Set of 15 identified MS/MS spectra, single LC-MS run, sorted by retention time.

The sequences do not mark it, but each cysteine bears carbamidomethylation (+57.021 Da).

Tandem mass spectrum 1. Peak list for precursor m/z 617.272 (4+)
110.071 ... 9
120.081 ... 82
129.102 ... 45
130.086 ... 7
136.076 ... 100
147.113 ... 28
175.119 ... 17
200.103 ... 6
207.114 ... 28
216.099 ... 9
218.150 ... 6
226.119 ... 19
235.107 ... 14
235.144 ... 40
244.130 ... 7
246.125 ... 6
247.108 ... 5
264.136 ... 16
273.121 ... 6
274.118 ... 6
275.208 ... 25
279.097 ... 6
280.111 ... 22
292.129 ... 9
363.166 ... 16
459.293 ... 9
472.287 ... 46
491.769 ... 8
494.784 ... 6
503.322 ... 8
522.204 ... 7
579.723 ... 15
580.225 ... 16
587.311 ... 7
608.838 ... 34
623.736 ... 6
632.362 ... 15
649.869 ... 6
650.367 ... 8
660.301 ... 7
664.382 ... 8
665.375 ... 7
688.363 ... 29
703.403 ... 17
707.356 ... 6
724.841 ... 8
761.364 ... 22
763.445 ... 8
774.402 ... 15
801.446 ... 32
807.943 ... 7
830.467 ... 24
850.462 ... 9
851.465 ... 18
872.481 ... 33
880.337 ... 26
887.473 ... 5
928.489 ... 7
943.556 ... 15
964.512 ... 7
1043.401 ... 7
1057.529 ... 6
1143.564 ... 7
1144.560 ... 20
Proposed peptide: CFYHSGQYDSQENFAELDKK - 99%
Molecular formula: C108H152N28O37S | Residues whose order the peaks leave open: C1-Q7, S10-E12, L17-D18
Labelled peaks: 110.071: imm H; 120.081: imm F; 129.102: y1-H2O; 130.086: y1-NH3; 136.076: imm Y; 147.113: y1; 273.121: internal SGQ; 275.208: y2; 280.111: a2; 503.322: y4; 522.204: b8²⁺; 579.723: b9²⁺; 580.225: b9²⁺ 13C; 632.362: y5; 703.403: y6; 850.462: y7; 880.337: b7; 964.512: y8; 1043.401: b8

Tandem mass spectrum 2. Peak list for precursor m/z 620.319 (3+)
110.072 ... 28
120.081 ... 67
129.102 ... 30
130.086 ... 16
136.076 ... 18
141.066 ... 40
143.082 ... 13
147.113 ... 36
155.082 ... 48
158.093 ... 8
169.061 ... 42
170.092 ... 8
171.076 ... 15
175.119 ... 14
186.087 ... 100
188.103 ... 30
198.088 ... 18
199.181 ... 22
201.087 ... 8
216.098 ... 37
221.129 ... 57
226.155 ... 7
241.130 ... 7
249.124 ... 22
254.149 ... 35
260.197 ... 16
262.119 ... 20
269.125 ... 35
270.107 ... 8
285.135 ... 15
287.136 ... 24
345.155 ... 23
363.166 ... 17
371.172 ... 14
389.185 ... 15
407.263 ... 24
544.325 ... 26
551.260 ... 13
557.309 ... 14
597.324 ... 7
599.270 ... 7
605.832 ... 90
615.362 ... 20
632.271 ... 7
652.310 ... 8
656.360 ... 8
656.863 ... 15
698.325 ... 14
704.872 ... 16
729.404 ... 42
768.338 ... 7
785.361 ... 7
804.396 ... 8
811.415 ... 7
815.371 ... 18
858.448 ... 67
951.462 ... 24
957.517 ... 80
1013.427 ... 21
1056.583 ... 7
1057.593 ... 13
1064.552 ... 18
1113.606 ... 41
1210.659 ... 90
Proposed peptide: ANTFNTPGVVENAHFLK - 99%
Molecular formula: C84H127N23O25 | Residues whose order the peaks leave open: A1-N2, F4-N5
Labelled peaks: 110.072: imm H; 120.081: imm F; 129.102: y1-H2O; 130.086: y1-NH3; 147.113: y1; 155.082: internal PG; 158.093: a2; 169.061: b2-NH3; 186.087: b2; 188.103: internal NT-CO; 198.088: internal NT-H2O; 216.098: internal NT; 221.129: internal TF-CO; 249.124: internal TF; 254.149: internal PGV; 260.197: y2; 262.119: internal FN; 269.125: b3-H2O; 270.107: b3-NH3; 285.135: internal HF; 287.136: b3; 345.155: internal NTF-H2O; 363.166: internal NTF; 407.263: y3; 544.325: y4; 557.309: y10²⁺; 597.324: y11-NH3²⁺; 605.832: y11²⁺; 615.362: y5; 632.271: b6-NH3; 656.360: y12²⁺; 704.872: y13-NH3²⁺; 729.404: y6; 785.361: b8-H2O; 858.448: y7; 957.517: y8; 1056.583: y9; 1113.606: y10; 1210.659: y11

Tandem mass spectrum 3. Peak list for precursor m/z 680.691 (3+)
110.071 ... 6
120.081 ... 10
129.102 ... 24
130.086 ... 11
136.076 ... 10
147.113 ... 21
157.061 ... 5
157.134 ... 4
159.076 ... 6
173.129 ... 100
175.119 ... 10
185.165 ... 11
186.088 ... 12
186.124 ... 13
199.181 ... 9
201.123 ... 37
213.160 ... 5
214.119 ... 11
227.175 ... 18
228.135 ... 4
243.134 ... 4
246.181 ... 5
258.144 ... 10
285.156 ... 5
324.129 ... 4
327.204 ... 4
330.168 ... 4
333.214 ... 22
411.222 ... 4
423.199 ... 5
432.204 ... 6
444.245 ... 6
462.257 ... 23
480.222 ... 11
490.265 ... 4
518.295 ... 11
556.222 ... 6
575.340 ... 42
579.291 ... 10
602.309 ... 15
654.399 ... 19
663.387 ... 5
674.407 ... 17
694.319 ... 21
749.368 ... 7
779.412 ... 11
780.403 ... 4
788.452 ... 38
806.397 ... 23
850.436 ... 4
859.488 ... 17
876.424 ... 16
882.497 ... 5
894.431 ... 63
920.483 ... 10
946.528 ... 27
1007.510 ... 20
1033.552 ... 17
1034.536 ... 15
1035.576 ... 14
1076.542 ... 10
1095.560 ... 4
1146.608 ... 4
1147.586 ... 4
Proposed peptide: SLGVDHAVDLSSANVIESVK - 99%
Molecular formula: C87H146N24O32 | Residues whose order the peaks leave open: S1-L2, V4-V8
Labelled peaks: 110.071: imm H; 129.102: y1-H2O; 130.086: y1-NH3; 147.113: y1; 159.076: internal SA; 173.129: a2; 185.165: internal VI-CO; 186.088: internal AN; 186.124: internal NV-CO; 201.123: b2; 213.160: internal VI; 214.119: internal NV; 243.134: internal IE; 246.181: y2; 258.144: b3; 285.156: internal ANV; 324.129: internal DHA; 327.204: internal NVI; 330.168: internal IES; 333.214: y3; 423.199: internal VDHA; 444.245: y4-H2O; 462.257: y4; 575.340: y5; 674.407: y6; 779.412: b8; 788.452: y7; 859.488: y8; 876.424: b9-H2O; 894.431: b9; 920.483: y18²⁺; 946.528: y9; 1007.510: b10; 1033.552: y10; 1076.542: b11-H2O

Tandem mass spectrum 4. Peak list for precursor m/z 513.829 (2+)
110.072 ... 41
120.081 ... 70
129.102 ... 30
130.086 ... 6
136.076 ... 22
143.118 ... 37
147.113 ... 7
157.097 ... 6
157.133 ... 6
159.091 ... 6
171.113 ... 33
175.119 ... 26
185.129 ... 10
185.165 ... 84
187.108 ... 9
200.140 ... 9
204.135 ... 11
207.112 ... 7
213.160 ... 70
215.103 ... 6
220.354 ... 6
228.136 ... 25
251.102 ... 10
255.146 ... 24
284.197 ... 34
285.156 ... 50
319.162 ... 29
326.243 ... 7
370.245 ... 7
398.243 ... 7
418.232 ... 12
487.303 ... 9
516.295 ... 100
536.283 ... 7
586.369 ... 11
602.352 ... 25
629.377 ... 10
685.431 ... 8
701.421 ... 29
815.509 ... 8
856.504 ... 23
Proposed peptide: VLIVALVDGK - 99%
Molecular formula: C48H87N11O13 | Residues whose order the peaks leave open: V1-L2, A5-L6
Labelled peaks: 129.102: y1-H2O; 130.086: y1-NH3; 147.113: y1; 185.165: a2; 187.108: y2-NH3; 204.135: y2; 213.160: b2; 284.197: internal IVA; 319.162: y3; 326.243: b3; 418.232: y4; 602.352: y6; 701.421: y7

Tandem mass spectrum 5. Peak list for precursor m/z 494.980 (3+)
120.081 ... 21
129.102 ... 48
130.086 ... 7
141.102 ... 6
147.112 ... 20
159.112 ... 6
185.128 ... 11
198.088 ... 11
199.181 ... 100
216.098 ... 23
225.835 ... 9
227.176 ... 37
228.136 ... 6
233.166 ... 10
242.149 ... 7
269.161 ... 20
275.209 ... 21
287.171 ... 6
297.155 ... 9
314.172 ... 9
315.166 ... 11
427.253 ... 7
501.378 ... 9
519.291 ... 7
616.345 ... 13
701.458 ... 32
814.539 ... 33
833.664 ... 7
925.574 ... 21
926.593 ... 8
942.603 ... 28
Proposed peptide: LLAGSVQLAELLKK - 99%
Molecular formula: C68H123N17O19 | Residues whose order the peaks leave open: A3-V6, A9-E10
Labelled peaks: 129.102: y1-H2O; 130.086: y1-NH3; 147.112: y1; 185.128: internal LA; 198.088: internal AGS-H2O; 199.181: a2; 216.098: internal AGS; 227.176: b2; 228.136: internal VQ; 242.149: internal QL; 275.209: y2; 297.155: internal SVQ-H2O; 314.172: internal LAE; 315.166: internal SVQ; 427.253: internal LAEL; 501.378: y4; 701.458: y6; 814.539: y7; 925.574: y8-NH3; 942.603: y8

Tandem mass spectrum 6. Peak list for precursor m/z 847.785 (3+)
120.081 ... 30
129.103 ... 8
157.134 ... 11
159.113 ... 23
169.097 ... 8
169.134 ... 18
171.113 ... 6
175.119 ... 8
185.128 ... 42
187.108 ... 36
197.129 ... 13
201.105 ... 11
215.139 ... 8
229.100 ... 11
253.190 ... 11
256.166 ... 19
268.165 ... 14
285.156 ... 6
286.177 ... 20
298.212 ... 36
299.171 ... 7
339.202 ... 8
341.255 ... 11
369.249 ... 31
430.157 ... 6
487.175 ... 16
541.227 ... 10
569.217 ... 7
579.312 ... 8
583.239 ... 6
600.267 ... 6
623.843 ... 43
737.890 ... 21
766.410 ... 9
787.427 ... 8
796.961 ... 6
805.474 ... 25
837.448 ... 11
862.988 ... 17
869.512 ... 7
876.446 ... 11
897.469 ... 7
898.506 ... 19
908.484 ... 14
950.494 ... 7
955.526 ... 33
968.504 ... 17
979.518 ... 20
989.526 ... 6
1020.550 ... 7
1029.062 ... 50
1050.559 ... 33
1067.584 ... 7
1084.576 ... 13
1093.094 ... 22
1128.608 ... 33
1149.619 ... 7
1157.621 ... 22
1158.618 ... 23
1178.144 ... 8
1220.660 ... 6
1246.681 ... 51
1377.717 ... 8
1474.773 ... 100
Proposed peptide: LALALGDENAVPMPVAAAANETFKK - 99%
Molecular formula: C113H185N29O35S | Residues whose order the peaks leave open: L1-A2, L5-N9, N20-K25
Labelled peaks: 120.081: imm F; 129.103: y1-H2O; 157.134: a2; 169.134: internal VP-CO; 171.113: internal LG; 185.128: b2; 197.129: internal VP; 201.105: internal PM-CO; 229.100: internal PM; 256.166: internal ALA; 268.165: internal AVP; 285.156: internal NAV; 298.212: b3; 339.202: internal PVAA; 341.255: a4; 369.249: b4; 430.157: internal DENA; 623.843: y12²⁺; 737.890: y14²⁺; 766.410: y6; 787.427: y15²⁺; 837.448: y7; 897.469: b9; 908.484: y8; 950.494: b10-H2O; 968.504: b10; 979.518: y9; 1050.559: y10; 1149.619: y11; 1246.681: y12; 1377.717: y13; 1474.773: y14

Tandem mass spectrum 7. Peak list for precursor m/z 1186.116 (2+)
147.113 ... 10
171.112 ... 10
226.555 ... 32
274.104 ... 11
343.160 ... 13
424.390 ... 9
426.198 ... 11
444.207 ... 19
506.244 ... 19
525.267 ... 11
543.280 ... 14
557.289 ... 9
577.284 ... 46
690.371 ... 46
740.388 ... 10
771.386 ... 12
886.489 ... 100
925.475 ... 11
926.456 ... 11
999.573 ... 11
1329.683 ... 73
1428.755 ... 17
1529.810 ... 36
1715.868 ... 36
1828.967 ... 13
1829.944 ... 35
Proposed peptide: AVGDTVLDATVSENLPVLATEEK - 99%
Molecular formula: C102H171N25O39 | Residues whose order the peaks leave open: A1-V2, G3-D4, S12-N14, P16-V17, T20-E22
Labelled peaks: 147.113: y1; 171.112: b2; 274.104: internal GDT; 343.160: b4; 426.198: b5-H2O; 444.207: b5; 506.244: y4; 525.267: b6-H2O; 543.280: b6; 577.284: y5; 690.371: y6; 771.386: b8; 886.489: y8; 925.475: b10-H2O; 999.573: y9; 1329.683: y12; 1428.755: y13; 1529.810: y14; 1715.868: y16; 1828.967: y17

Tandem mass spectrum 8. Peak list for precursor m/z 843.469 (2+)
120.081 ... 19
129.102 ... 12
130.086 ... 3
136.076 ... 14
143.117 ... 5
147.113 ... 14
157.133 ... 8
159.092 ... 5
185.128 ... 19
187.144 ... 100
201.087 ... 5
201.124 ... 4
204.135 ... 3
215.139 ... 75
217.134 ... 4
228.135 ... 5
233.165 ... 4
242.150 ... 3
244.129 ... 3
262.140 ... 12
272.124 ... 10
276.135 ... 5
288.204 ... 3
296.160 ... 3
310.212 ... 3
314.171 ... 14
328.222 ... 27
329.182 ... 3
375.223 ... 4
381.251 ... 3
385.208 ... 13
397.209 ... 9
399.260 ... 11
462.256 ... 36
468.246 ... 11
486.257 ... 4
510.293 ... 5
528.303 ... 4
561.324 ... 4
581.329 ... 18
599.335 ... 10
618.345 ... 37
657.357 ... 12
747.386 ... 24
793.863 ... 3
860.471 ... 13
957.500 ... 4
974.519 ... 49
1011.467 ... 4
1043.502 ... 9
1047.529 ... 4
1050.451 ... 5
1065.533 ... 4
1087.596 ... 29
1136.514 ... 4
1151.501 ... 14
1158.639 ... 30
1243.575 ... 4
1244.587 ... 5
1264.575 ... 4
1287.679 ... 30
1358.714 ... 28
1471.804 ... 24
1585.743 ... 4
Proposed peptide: TILAEAINIEGVSLDK - 99%
Molecular formula: C74H128N18O26 | Residues whose order the peaks leave open: T1-I2
Labelled peaks: 129.102: y1-H2O; 130.086: y1-NH3; 147.113: y1; 157.133: internal LA-CO; 185.128: internal LA; 187.144: a2; 201.087: internal AE; 201.124: internal SL; 215.139: b2; 228.135: internal IN; 244.129: y2-H2O; 262.140: y2; 272.124: internal AEA; 296.160: internal LAE-H2O; 310.212: b3-H2O; 314.171: internal LAE; 328.222: b3; 375.223: y3; 381.251: b4-H2O; 385.208: internal LAEA; 399.260: b4; 462.256: y4; 510.293: b5-H2O; 528.303: b5; 561.324: y5; 581.329: b6-H2O; 599.335: b6; 618.345: y6; 747.386: y7; 860.471: y8; 974.519: y9; 1087.596: y10; 1158.639: y11; 1287.679: y12; 1358.714: y13; 1471.804: y14

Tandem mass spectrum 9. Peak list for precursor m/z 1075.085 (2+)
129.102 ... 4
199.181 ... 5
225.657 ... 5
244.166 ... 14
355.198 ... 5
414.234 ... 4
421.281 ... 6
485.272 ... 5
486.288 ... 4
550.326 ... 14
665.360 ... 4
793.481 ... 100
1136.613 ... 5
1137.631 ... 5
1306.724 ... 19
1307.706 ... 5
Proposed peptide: IIAGTAANMGIDIDPPILEPK - 90%
Molecular formula: C96H161N23O30S | Residues whose order the peaks leave open: I1-M9, G10-I11, D12-D14, P15-I17, L18-E19, P20-K21
Labelled peaks: 129.102: y1-H2O; 199.181: a2; 244.166: y2; 355.198: y3-H2O; 421.281: internal PPIL; 486.288: y4; 550.326: internal PPILE; 793.481: y7; 1136.613: y10; 1306.724: y12

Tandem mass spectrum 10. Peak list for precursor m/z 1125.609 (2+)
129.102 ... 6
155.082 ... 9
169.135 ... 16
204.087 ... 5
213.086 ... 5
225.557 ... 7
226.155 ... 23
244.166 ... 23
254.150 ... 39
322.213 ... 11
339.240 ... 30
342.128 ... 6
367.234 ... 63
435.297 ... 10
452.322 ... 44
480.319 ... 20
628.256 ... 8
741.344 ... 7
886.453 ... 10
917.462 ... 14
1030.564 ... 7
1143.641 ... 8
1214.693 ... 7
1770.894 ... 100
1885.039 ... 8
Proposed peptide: GPVLLPDESQALLCLETGLPK - 90%
Molecular formula: C100H168N24O32S | Residues whose order the peaks leave open: G1-P2, P6-Q10, L13-L19, P20-K21
Labelled peaks: 129.102: y1-H2O; 155.082: b2; 213.086: internal PD; 226.155: a3; 244.166: y2; 254.150: b3; 339.240: y3-H2O; 342.128: internal PDE; 367.234: b4; 452.322: a5; 480.319: b5; 628.256: internal PDESQA; 1030.564: y9; 1143.641: y10; 1214.693: y11; 1770.894: y16

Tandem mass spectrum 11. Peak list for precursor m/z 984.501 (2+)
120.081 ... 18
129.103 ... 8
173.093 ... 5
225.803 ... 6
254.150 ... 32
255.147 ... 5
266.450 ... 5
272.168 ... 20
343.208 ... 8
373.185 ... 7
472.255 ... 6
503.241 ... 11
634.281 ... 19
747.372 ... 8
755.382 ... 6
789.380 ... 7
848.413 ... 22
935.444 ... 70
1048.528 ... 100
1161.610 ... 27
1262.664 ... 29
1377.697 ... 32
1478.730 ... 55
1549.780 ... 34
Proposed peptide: ATVFATDTILSTLMCAPR - 99%
Molecular formula: C85H142N22O27S2 | Residues whose order the peaks leave open: A1-T2, V3-F4, P17-R18
Labelled peaks: 120.081: imm F; 173.093: b2; 254.150: b3-H2O; 255.147: y2-NH3; 272.168: y2; 343.208: y3; 472.255: b5-H2O; 503.241: y4; 634.281: y5; 747.372: y6; 789.380: b8-H2O; 848.413: y7; 935.444: y8; 1048.528: y9; 1161.610: y10; 1262.664: y11; 1377.697: y12; 1478.730: y13; 1549.780: y14

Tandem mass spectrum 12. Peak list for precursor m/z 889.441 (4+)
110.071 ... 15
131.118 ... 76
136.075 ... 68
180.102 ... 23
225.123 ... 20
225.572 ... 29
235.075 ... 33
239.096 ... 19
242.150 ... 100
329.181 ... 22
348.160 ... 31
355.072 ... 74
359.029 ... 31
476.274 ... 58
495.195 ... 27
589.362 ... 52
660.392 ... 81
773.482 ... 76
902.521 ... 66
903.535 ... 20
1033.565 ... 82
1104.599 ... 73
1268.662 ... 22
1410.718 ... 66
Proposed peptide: LQSM[Oxidation]LM[Oxidation]PLTEFDHVEKGDALYAMELALSLEK - 90%
Molecular formula: C157H252N36O51S3 | Residues whose order the peaks leave open: L1-Q2, M4-Y21, S28-K31
Labelled peaks: 110.071: imm H; 136.075: imm Y; 225.123: b2-NH3; 235.075: internal SM[Oxidation]; 242.150: b2; 329.181: b3; 348.160: internal SM[Oxidation]L; 476.274: y4; 495.195: internal SM[Oxidation]LM[Oxidation]; 589.362: y5; 660.392: y6; 773.482: y7; 902.521: y8; 1033.565: y9; 1104.599: y10

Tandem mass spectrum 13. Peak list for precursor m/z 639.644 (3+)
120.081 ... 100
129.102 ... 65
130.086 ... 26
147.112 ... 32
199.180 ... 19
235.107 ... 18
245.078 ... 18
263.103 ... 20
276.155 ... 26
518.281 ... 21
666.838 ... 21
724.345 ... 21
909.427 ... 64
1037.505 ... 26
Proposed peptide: EDIIDFFKDFELEEK - 90%
Molecular formula: C89H129N17O30 | Residues whose order the peaks leave open: E1-D2, I3-F7, D9-E11, L12-E13
Labelled peaks: 120.081: imm F; 129.102: y1-H2O; 130.086: y1-NH3; 147.112: y1; 235.107: internal DF-CO; 245.078: b2; 263.103: internal DF; 276.155: y2; 518.281: y4; 909.427: y7; 1037.505: y8

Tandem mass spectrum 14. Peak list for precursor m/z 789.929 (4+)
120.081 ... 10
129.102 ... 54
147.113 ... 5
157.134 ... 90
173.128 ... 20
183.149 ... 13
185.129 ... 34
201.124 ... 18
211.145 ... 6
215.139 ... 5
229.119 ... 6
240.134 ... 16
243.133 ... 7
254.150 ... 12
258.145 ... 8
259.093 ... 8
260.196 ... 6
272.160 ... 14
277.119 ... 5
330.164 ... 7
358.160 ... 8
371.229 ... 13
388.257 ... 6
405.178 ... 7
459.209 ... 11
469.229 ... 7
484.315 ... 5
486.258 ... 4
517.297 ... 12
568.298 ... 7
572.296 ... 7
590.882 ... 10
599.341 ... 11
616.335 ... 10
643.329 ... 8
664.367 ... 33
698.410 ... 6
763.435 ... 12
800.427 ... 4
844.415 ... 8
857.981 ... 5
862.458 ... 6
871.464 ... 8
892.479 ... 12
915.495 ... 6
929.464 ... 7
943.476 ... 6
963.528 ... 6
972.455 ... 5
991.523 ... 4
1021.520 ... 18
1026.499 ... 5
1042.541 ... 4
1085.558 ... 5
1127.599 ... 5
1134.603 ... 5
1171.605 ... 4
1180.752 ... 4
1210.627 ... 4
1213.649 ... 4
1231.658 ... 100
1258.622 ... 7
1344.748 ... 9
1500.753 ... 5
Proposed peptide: AISLEEIKNETVDLEKIPIEEVFEQLK - 99%
Molecular formula: C142H234N32O48 | Residues whose order the peaks leave open: A1-I2, L4-E6, I7-E10, T11-V12, L14-K16
Labelled peaks: 120.081: imm F; 129.102: y1-H2O; 147.113: y1; 157.134: a2; 173.128: internal IS-CO; 183.149: internal IP-CO; 185.129: b2; 201.124: internal IS; 211.145: internal IP; 215.139: internal LE-CO; 229.119: internal DL; 240.134: internal EK-H2O; 243.133: internal LE; 254.150: b3-H2O; 258.145: internal EK; 259.093: internal EE; 260.196: y2; 272.160: b3; 277.119: internal FE; 330.164: internal SLE; 358.160: internal DLE; 371.229: y3-NH3; 388.257: y3; 405.178: internal FEQ; 459.209: internal SLEE; 469.229: internal PIEE; 484.315: internal LEKI; 486.258: internal DLEK; 517.297: y4; 568.298: internal PIEEV; 616.335: y10²⁺; 643.329: b6; 664.367: y5; 763.435: y6; 857.981: y14²⁺; 892.479: y7; 915.495: y15²⁺; 963.528: b17²⁺; 991.523: y25³⁺; 1021.520: y8; 1127.599: b10; 1134.603: y9; 1210.627: b11-H2O; 1213.649: y10-H2O; 1231.658: y10; 1344.748: y11

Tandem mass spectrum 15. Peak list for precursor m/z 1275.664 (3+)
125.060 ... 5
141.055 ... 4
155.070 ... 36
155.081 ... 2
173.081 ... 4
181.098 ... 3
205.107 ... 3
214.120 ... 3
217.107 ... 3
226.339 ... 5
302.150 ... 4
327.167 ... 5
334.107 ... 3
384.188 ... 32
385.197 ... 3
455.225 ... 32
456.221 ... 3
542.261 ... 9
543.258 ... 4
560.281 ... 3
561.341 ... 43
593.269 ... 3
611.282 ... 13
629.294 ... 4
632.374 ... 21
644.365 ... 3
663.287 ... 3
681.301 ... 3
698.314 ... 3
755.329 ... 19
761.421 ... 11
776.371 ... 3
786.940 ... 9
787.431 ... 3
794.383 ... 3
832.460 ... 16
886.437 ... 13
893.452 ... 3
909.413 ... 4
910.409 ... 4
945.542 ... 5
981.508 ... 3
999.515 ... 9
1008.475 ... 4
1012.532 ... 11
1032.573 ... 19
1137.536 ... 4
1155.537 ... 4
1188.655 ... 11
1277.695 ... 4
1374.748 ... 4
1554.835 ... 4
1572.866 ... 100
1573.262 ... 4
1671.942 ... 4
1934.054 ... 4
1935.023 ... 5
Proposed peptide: [Acetyl]-AVNGASSSGLIVSFGEM[Oxidation]LIDFVPTVSGVSLAEAPGFLK - 90%
Molecular formula: C173H274N40O55S | Residues whose order the peaks leave open: A1-N3, S8-L10, V12-I19, D20-F21, P23-S26, G27-V28, P34-K38
Labelled peaks: 155.081: internal PG; 214.120: internal VN; 302.150: internal PGF; 327.167: b3; 334.107: internal GEM[Oxidation]; 384.188: b4; 455.225: b5; 542.261: b6; 561.341: y5; 611.282: b7-H2O; 629.294: b7; 632.374: y6; 698.314: b8-H2O; 755.329: b9-H2O; 761.421: y7; 786.940: y16²⁺; 832.460: y8; 886.437: b10; 945.542: y9; 981.508: b11-H2O; 999.515: b11; 1032.573: y10; 1188.655: y12; 1572.866: y16; 1671.942: y17; 1934.054: y19

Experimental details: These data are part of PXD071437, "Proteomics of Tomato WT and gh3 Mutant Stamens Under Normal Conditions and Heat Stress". The sample analysed here came from Solanum lycopersicum. Digestion of the proteins employed trypsin. Mass spectrometer used: Q Exactive.